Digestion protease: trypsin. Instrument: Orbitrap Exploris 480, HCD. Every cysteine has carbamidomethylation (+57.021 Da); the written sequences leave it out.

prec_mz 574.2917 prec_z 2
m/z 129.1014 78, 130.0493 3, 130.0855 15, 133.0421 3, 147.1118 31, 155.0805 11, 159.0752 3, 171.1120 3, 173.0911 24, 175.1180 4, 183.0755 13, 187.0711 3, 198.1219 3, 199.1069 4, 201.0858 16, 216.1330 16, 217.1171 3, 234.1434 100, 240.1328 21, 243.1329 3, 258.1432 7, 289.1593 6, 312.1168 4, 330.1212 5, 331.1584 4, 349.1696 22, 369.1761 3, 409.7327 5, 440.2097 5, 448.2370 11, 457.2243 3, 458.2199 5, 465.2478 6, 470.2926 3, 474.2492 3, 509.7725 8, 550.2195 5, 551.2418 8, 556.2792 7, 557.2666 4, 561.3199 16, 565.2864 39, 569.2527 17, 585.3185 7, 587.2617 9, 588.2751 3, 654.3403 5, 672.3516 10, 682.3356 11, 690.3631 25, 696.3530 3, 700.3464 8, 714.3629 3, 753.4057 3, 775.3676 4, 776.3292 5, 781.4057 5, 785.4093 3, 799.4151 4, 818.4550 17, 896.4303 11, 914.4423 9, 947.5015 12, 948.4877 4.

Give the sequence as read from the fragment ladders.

Precursor m/z 574.2917 at 2+ works out to 1146.569 Da neutral mass.

The y ladder begins at 19.018 (water plus a proton) and is read from the C-terminus:
y1 147.1118: +128.0940 = K
y2 234.1434: +87.0316 = S
y3 349.1696: +115.0262 = D
y4 448.2370: +99.0674 = V
y5 561.3199: +113.0829 = L/I
y6 690.3631: +129.0432 = E
y7 818.4550: +128.0919 = K
y8 947.5015: +129.0465 = E
Step from the last y ion to MH+: 200.07 = maybe A + E; order not shown

b ions read from the N-terminal end; the starting point is a proton (1.007):
b2 201.0858: +200.0785 = maybe A + E; order not shown
b4 458.2199: +257.1341 = maybe A + W, or E + K, or R + T; order not shown
b5 587.2617: +129.0418 = E
b6 700.3464: +113.0847 = L/I
b7 799.4151: +99.0687 = V
b8 914.4423: +115.0272 = D
The gap from the last b ion to the whole peptide (MH+, less water) is 215.12, which corresponds to maybe K + S; order not shown

From these steps alone: <gap 200.0785>EKELVDSK. L stands for leucine or isoleucine, which have the same mass.

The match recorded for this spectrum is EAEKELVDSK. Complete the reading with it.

The gap of 200.0785 is EA, calculated 200.080.
The whole peptide comes to 1146.577 Da, against 1146.569 measured.

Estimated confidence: 0.99
Fragment matches:
ion	m/z
y1	147.11
y2	234.14
y3	349.17
y4	448.24
y5	561.32
y6	690.36
y7	818.46
y7(2+)	409.73
y8	947.50
y8(2+)	474.25
y9(2+)	509.77
b2	201.09
b4	458.22
b5	587.26
b6	700.35
b7	799.42
b8	914.44
y1-H2O	129.10
y1-NH3	130.09
y2-H2O	216.13
y2-NH3	217.12
y3-H2O	331.16
y6-H2O	672.35
y8-H2O(2+)	465.25
b2-H2O	183.08
b3-H2O	312.12
b4-H2O	440.21
b5-H2O	569.25
b6-H2O	682.34
b7-H2O	781.41
b8-H2O	896.43
a2	173.09
precursor-H2O(2+)	565.29
internal EK-H2O	240.13
internal EL	243.13
internal EK	258.14
internal ELVD	457.22
internal KELV	470.29